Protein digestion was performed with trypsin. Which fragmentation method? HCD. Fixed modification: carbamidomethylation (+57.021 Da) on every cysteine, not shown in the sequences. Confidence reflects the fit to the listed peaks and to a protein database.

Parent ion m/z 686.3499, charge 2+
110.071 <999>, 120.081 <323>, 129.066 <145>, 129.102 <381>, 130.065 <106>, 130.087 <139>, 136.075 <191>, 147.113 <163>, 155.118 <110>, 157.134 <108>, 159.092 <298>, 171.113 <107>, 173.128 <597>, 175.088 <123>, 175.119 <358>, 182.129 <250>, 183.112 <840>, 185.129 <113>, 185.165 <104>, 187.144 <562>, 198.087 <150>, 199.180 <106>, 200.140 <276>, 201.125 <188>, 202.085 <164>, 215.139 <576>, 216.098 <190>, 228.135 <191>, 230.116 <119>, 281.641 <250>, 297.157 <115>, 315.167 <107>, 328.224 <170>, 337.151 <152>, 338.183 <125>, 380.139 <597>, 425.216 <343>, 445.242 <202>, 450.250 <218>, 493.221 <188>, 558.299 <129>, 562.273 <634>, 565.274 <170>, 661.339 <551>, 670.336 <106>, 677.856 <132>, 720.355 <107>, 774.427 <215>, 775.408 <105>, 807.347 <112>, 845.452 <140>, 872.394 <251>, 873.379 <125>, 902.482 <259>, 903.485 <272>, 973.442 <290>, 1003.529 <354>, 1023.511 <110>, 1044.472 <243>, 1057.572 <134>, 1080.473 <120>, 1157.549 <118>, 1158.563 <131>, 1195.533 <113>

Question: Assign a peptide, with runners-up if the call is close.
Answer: TLLATGSYDGFAR
Assignment confidence: almost certain, 99%

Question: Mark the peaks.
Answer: b2 (215.139) | a2 (187.144) | y1 (175.119) | imm F (120.081) | y9 (973.442) | y8 (872.394) | y10 (1044.472) | y4 (450.250) | imm Y (136.075) | y5 (565.274) | b3 (328.224) | internal ATG (230.116) | y11 (1157.549)

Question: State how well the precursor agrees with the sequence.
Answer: Calc. m/z 686.3488, error +1.6 ppm.

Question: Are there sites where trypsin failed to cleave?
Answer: No site was missed.

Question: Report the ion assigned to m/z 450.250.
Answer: The ion at m/z 450.250 is y4, corresponding to the last 4 residues (GFAR), charge 1+.